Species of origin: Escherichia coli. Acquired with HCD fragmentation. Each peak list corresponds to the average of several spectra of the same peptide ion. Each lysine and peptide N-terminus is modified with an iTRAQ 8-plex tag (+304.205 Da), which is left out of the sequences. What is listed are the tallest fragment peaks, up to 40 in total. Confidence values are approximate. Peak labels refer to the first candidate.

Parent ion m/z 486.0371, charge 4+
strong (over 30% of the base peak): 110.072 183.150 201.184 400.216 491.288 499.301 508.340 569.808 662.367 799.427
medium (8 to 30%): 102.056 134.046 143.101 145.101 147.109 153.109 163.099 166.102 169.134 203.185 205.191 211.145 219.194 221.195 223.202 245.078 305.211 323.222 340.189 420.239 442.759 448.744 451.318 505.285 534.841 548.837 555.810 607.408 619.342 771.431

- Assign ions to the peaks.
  [(451.318, "y_1+"), (508.340, "y_2+"), (607.408, "y_3+"), (420.239, "b_1+"), (662.367, "b_3+"), (799.427, "b_4+"), (400.216, "b_4++"), (448.744, "b_5++"), (505.285, "b_6++"), (569.808, "b_7++"), (619.342, "b_8++"), (771.431, "a_4+"), (183.150, "PI-CO internal"), (211.145, "PI internal"), (340.189, "PIE internal"), (102.056, "immonium E"), (110.072, "immonium H"), (305.211, "intact tag")]

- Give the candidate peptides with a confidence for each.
  DLEHPIEVPVGK
Posterior probability: 99%

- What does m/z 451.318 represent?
  m/z 451.318 is identified as y_1+, representing the last residue (K), charge 1+.